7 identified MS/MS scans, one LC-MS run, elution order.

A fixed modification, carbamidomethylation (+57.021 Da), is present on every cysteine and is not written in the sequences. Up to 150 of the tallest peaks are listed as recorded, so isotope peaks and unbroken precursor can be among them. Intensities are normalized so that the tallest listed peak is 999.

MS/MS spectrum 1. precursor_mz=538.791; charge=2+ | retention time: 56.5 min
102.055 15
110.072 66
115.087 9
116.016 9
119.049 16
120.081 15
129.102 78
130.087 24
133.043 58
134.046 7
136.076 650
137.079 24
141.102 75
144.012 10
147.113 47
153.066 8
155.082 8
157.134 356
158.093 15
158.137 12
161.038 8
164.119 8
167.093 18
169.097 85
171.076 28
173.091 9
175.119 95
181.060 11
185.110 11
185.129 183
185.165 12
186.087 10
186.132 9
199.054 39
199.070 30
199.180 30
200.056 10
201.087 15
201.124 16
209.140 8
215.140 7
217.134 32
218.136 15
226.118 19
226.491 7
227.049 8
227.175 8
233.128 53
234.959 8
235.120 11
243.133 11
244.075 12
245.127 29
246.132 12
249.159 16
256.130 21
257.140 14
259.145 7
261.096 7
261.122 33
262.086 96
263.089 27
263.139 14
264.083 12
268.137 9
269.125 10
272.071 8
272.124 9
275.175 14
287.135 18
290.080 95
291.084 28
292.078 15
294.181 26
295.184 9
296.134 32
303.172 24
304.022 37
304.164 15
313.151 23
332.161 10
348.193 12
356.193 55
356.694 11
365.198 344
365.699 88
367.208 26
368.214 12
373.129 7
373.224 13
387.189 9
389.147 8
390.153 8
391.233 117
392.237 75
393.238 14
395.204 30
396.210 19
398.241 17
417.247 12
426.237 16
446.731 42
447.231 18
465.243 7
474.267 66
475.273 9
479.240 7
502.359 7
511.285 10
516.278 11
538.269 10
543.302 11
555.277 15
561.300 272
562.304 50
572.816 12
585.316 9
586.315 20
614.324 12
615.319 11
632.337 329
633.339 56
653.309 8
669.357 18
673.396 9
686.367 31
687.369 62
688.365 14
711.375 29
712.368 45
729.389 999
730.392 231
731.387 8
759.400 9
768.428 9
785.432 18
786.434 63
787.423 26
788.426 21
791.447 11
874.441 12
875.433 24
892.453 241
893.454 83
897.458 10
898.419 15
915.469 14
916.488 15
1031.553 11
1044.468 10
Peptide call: AIYPASGIER
Posterior probability: 99%
Peaks accounted for: 729.389 -> y7, 136.076 -> imm(Y), 157.134 -> a2, 365.198 -> y7²⁺, 632.337 -> y6, 561.300 -> y5, 892.453 -> y8, 730.392 -> y7 M+1, 185.129 -> b2, 175.119 -> y1, 365.699 -> y7²⁺ M+1, 169.097 -> internal-PA, 893.454 -> y8 M+1, 141.102 -> internal-PA-CO, 474.267 -> y4, 633.339 -> y6 M+1, 356.193 -> y7-H2O²⁺, 233.128 -> internal-YP-CO, 562.304 -> y5 M+1, 712.368 -> y7-NH3, 446.731 -> y8²⁺, 261.122 -> internal-YP, 711.375 -> y7-H2O, 875.433 -> y8-NH3, 137.079 -> imm(Y) M+1, 313.151 -> internal-PASG, 256.130 -> internal-PAS, 447.231 -> y8²⁺ M+1, 287.135 -> y2-NH3, 426.237 -> internal-PASGI, 304.164 -> y2, 158.093 -> y1-NH3, 102.055 -> imm(E), 555.277 -> internal-PASGIE, 348.193 -> b3, 158.137 -> a2 M+1, 614.324 -> y6-H2O, 874.441 -> y8-H2O, 417.247 -> y3, 356.694 -> y7-H2O²⁺ M+1, 243.133 -> internal-IE, 516.278 -> b5, 332.161 -> internal-YPA, 475.273 -> y4 M+1, 186.132 -> b2 M+1, 387.189 -> internal-SGIE, 215.140 -> internal-IE-CO

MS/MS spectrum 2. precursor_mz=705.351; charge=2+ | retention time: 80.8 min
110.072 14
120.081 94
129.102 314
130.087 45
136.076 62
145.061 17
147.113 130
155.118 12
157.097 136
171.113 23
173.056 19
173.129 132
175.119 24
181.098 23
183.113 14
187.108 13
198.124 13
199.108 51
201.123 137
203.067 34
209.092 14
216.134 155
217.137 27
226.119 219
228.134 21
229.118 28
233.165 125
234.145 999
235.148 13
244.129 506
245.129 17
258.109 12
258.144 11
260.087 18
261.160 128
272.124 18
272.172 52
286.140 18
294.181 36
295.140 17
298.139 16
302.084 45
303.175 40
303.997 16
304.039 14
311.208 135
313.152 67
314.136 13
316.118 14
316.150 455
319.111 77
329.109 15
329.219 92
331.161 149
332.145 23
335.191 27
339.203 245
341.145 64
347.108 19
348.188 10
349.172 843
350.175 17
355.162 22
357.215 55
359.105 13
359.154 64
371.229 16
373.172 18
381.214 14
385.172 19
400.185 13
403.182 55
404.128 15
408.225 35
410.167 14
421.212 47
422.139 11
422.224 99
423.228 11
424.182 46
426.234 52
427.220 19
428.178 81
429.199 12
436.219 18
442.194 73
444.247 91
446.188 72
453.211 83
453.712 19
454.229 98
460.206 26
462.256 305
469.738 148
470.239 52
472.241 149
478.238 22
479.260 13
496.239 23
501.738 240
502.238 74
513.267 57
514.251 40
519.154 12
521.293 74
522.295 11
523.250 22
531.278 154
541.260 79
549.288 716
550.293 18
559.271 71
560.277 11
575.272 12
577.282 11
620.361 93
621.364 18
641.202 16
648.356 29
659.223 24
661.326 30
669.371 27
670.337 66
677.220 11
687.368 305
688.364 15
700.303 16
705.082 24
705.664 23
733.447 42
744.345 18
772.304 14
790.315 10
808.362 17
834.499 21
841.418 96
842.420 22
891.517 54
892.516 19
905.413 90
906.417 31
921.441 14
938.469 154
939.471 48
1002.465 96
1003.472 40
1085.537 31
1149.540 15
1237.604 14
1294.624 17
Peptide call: LFFPPM(ox)TQEQR
Posterior probability: 90%
Peaks accounted for: 501.738 -> y8²⁺, 938.469 -> y8-CH4SO, 469.738 -> y8-CH4SO²⁺, 261.160 -> b2, 233.165 -> a2, 841.418 -> y7-CH4SO, 1002.465 -> y8, 120.081 -> imm(F), 905.413 -> y7, 453.211 -> y7²⁺, 502.238 -> y8²⁺ M+1, 470.239 -> y8-CH4SO²⁺ M+1, 939.471 -> y8-CH4SO M+1, 421.212 -> y7-CH4SO²⁺, 303.175 -> y2, 1003.472 -> y8 M+1, 408.225 -> b3, 1085.537 -> y9-CH4SO, 906.417 -> y7 M+1, 661.326 -> y5, 175.119 -> y1, 842.420 -> y7-CH4SO M+1, 453.712 -> y7²⁺ M+1, 808.362 -> y6, 1149.540 -> y9, 575.272 -> y9²⁺

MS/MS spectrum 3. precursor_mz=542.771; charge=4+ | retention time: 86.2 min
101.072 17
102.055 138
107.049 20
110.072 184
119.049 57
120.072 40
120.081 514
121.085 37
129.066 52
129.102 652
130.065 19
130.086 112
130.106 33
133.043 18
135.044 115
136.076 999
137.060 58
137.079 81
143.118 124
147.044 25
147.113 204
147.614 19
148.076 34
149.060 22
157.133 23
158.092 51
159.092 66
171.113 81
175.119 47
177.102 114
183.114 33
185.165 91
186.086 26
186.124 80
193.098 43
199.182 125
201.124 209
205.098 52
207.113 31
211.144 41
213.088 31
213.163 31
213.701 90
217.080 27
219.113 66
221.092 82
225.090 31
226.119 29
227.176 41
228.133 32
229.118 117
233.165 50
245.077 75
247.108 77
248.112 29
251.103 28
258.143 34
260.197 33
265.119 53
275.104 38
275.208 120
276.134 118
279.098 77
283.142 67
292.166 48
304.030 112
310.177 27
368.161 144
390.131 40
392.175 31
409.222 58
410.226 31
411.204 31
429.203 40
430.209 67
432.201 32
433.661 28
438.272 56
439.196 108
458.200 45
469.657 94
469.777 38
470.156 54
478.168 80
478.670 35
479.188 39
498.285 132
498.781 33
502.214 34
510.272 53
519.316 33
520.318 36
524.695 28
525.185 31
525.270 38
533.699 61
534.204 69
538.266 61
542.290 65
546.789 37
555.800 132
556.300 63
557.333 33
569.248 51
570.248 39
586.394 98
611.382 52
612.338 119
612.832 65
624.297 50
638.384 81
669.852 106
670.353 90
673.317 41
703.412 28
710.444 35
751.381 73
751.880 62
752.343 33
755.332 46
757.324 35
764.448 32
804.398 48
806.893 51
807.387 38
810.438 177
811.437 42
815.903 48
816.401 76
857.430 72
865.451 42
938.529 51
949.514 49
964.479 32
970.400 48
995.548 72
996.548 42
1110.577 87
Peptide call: YGFAVEYDLDGKGDSLYKK
Posterior probability: 99%
Peaks accounted for: 136.076 -> imm(Y), 129.102 -> y1-H2O, 120.081 -> imm(F), 201.124 -> internal-SL, 147.113 -> y1, 810.438 -> y7, 368.161 -> b3, 102.055 -> imm(E), 498.285 -> y9²⁺, 555.800 -> y10²⁺, 143.118 -> internal-AV-CO, 275.208 -> y2, 612.338 -> y11²⁺, 276.134 -> internal-GFA, 229.118 -> internal-VE, 177.102 -> internal-GF-CO, 130.086 -> y1-NH3, 439.196 -> b4, 669.852 -> y12²⁺, 670.353 -> y12²⁺ M+1, 1110.577 -> y10, 221.092 -> b2, 137.079 -> imm(Y) M+1, 638.384 -> y5, 171.113 -> internal-AV, 186.124 -> internal-GK, 279.098 -> internal-YD, 816.401 -> y14²⁺ M+1, 751.381 -> y13²⁺, 995.548 -> y9, 219.113 -> internal-FA, 556.300 -> y10²⁺ M+1, 751.880 -> y13²⁺ M+1, 538.266 -> b5, 438.272 -> y3, 510.272 -> a5, 205.098 -> internal-GF, 806.893 -> y14-H2O²⁺, 938.529 -> y8, 815.903 -> y14²⁺, 292.166 -> internal-YK, 193.098 -> a2, 811.437 -> y7 M+1, 865.451 -> y15²⁺, 996.548 -> y9 M+1, 469.777 -> y8²⁺, 121.085 -> imm(F) M+1, 546.789 -> y10-H2O²⁺, 757.324 -> b14-NH3²⁺, 130.106 -> y1-H2O M+1, 183.114 -> internal-SL-H2O, 411.204 -> a4, 251.103 -> internal-YD-CO

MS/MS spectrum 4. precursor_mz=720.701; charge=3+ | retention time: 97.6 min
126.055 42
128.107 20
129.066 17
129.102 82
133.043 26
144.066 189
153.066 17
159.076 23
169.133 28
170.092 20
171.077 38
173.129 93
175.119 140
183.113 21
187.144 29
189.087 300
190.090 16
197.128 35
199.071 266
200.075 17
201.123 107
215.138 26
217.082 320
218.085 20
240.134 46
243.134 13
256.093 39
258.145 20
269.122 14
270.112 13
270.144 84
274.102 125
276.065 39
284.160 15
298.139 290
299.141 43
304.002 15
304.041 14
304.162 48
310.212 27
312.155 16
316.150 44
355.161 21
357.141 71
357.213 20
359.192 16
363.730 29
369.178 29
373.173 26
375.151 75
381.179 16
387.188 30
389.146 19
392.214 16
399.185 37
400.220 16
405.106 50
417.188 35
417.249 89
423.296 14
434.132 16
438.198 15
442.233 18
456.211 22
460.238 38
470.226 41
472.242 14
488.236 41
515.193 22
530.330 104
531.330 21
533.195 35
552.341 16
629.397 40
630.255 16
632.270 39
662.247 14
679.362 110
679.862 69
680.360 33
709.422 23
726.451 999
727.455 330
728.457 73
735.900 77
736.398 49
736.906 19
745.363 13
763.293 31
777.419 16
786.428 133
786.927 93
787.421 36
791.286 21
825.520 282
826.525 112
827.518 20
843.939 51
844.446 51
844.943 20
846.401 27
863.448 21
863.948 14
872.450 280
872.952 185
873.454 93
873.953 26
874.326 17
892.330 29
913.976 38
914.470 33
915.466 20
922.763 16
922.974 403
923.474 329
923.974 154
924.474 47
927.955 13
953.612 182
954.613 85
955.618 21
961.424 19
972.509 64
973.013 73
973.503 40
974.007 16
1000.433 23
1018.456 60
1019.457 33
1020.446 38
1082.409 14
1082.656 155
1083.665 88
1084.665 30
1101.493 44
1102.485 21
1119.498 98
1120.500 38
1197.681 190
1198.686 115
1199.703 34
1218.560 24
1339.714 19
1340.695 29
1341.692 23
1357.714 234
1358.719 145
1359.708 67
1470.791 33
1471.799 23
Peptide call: DTVTGDTLCDEKVPVILER
Posterior probability: 99%
Peaks accounted for: 726.451 -> y6, 922.974 -> y16²⁺, 727.455 -> y6 M+1, 923.474 -> y16²⁺ M+1, 217.082 -> b2, 189.087 -> a2, 298.139 -> b3-H2O, 825.520 -> y7, 872.450 -> y15²⁺, 199.071 -> b2-H2O, 1357.714 -> y11, 1197.681 -> y10, 872.952 -> y15²⁺ M+1, 953.612 -> y8, 1082.656 -> y9, 923.974 -> y16²⁺ M+2, 1358.719 -> y11 M+1, 175.119 -> y1, 786.428 -> y13²⁺, 274.102 -> internal-TGD, 1198.686 -> y10 M+1, 826.525 -> y7 M+1, 679.362 -> y11²⁺, 201.123 -> internal-TV, 530.330 -> y4, 786.927 -> y13²⁺ M+1, 873.454 -> y15²⁺ M+2, 173.129 -> internal-TV-CO, 417.249 -> y3, 1083.665 -> y9 M+1, 954.613 -> y8 M+1, 735.900 -> y12²⁺, 375.151 -> internal-TGDT, 728.457 -> y6 M+2, 973.013 -> y17²⁺ M+1, 679.862 -> y11²⁺ M+1, 972.509 -> y17²⁺, 843.939 -> y14²⁺, 844.446 -> y14²⁺ M+1, 405.106 -> internal-CDE, 736.398 -> y12²⁺ M+1, 304.162 -> y2, 924.474 -> y16²⁺ M+3, 240.134 -> internal-EK-H2O, 316.150 -> b3, 299.141 -> b3-H2O M+1, 629.397 -> y5, 256.093 -> internal-TGD-H2O, 276.065 -> internal-CD, 913.976 -> y16-H2O²⁺, 399.185 -> b4-H2O, 197.128 -> internal-VP, 914.470 -> y16-H2O²⁺ M+1, 1470.791 -> y12, 680.360 -> y11²⁺ M+2, 1084.665 -> y9 M+2, 387.188 -> internal-GDTL, 363.730 -> y6²⁺, 187.144 -> internal-TL-CO, 1340.695 -> y11-NH3, 169.133 -> internal-VP-CO, 310.212 -> internal-PVI, 133.043 -> imm(C(cam)), 373.173 -> internal-DEK, 215.138 -> internal-TL, 873.953 -> y15²⁺ M+3, 1471.799 -> y12 M+1, 1341.692 -> y11-NH3 M+1, 159.076 -> internal-TG, 709.422 -> y6-NH3, 456.211 -> b5-H2O, 355.161 -> internal-DEK-H2O, 183.113 -> internal-TV-H2O, 863.448 -> y15-H2O²⁺, 531.330 -> y4 M+1, 955.618 -> y8 M+2, 258.145 -> internal-EK, 218.085 -> b2 M+1, 844.943 -> y14²⁺ M+2, 357.213 -> internal-EKV, 736.906 -> y12²⁺ M+2, 1339.714 -> y11-H2O, 389.146 -> internal-LCD, 200.075 -> b2-H2O M+1, 400.220 -> y3-NH3, 552.341 -> internal-PVILE, 777.419 -> y13-H2O²⁺, 190.090 -> a2 M+1, 359.192 -> internal-TVTG, 423.296 -> internal-PVIL, 472.242 -> internal-DEKV, 863.948 -> y15-H2O²⁺ M+1, 243.134 -> internal-LE

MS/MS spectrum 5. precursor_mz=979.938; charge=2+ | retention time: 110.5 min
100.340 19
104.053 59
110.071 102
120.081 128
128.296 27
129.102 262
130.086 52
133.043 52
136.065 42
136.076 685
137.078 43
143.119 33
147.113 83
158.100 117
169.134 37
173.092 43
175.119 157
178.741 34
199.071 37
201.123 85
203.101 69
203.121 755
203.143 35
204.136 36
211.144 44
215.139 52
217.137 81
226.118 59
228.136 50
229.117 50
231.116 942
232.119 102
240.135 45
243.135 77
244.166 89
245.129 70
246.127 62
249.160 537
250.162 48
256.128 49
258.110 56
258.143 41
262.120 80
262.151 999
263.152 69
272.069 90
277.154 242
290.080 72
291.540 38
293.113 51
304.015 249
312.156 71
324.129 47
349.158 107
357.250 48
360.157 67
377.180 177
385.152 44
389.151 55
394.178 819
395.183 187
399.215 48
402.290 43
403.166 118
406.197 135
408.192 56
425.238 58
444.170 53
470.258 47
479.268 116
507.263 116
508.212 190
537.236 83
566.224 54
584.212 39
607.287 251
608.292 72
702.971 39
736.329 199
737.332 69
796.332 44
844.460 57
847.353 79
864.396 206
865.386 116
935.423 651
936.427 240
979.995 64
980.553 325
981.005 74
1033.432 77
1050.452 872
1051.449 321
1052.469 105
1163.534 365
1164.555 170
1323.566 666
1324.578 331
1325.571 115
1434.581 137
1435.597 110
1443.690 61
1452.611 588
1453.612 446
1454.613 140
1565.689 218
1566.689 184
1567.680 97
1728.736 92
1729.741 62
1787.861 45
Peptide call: MVYIECIDAQEVMDSR
Posterior probability: 99%
Peaks accounted for: 262.151 -> y2, 231.116 -> b2, 1050.452 -> y9, 394.178 -> b3, 203.121 -> a2, 136.076 -> imm(Y), 1323.566 -> y11, 935.423 -> y8, 1452.611 -> y12, 249.160 -> internal-YI-CO, 1453.612 -> y12 M+1, 1163.534 -> y10, 1324.578 -> y11 M+1, 1051.449 -> y9 M+1, 607.287 -> y5, 277.154 -> internal-YI, 936.427 -> y8 M+1, 1565.689 -> y13, 864.396 -> y7, 736.329 -> y6, 395.183 -> b3 M+1, 1566.689 -> y13 M+1, 377.180 -> y3, 175.119 -> y1, 1454.613 -> y12 M+2, 406.197 -> internal-YIE, 403.166 -> internal-IEC, 507.263 -> b4, 479.268 -> a4, 1325.571 -> y11 M+2, 232.119 -> b2 M+1, 1567.680 -> y13 M+2, 272.069 -> internal-EC-H2O, 201.123 -> internal-ID-CO, 847.353 -> y7-NH3, 243.135 -> internal-IE, 1033.432 -> y9-NH3, 608.292 -> y5 M+1, 290.080 -> internal-EC, 737.332 -> y6 M+1, 263.152 -> y2 M+1, 360.157 -> internal-EVM, 104.053 -> imm(M), 258.110 -> internal-QE, 389.151 -> internal-CID, 566.224 -> internal-YIEC, 444.170 -> internal-DAQE, 215.139 -> internal-IE-CO, 133.043 -> imm(C(cam)), 229.117 -> internal-ID, 250.162 -> internal-YI-CO M+1, 796.332 -> b6, 385.152 -> internal-IEC-H2O, 137.078 -> imm(Y) M+1

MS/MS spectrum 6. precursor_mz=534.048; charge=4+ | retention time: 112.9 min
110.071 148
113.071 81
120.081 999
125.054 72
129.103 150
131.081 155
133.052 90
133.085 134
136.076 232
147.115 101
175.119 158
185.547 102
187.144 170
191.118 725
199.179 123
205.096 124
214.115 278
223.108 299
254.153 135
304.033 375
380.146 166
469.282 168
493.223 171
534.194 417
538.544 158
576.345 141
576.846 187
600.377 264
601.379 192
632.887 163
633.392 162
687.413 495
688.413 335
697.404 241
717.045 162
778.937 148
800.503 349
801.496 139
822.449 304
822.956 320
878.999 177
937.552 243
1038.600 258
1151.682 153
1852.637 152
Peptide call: AFGTISYEILTHLSPSIKR
Posterior probability: 99%
Peaks accounted for: 120.081 -> imm(F), 191.118 -> a2, 687.413 -> y6, 800.503 -> y7, 688.413 -> y6 M+1, 822.956 -> y14²⁺ M+1, 822.449 -> y14²⁺, 600.377 -> y5, 1038.600 -> y9, 937.552 -> y8, 697.404 -> y12²⁺, 136.076 -> imm(Y), 601.379 -> y5 M+1, 576.846 -> y10²⁺ M+1, 878.999 -> y15²⁺, 493.223 -> internal-ISYE, 469.282 -> y8²⁺, 380.146 -> internal-SYE, 632.887 -> y11²⁺, 633.392 -> y11²⁺ M+1, 175.119 -> y1, 1151.682 -> y10, 110.071 -> imm(H), 778.937 -> y13²⁺, 576.345 -> y10²⁺, 205.096 -> internal-FG

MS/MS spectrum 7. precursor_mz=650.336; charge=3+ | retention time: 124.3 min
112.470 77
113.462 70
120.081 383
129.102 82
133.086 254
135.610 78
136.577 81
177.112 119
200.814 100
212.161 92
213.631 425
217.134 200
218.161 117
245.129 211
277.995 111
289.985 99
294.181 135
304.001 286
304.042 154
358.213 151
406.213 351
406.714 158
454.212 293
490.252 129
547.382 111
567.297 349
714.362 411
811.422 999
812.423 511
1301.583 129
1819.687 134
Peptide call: ILTNYFESGLPFLCFK
Posterior probability: 90%
Peaks accounted for: 811.422 -> y6, 812.423 -> y6 M+1, 714.362 -> y5, 120.081 -> imm(F), 406.213 -> y6²⁺, 567.297 -> y4, 454.212 -> y3, 245.129 -> internal-PF, 217.134 -> internal-PF-CO, 406.714 -> y6²⁺ M+1, 358.213 -> internal-LPF, 294.181 -> y2, 129.102 -> y1-H2O

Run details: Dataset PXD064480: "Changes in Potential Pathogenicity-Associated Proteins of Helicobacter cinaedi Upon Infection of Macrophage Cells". The specimen is from Helicobacter cinaedi CCUG 18818 = ATCC BAA-847. Recorded for this sample: strain: ATCC BAA-847. Proteolytic enzyme: trypsin. MS used: Q Exactive HF.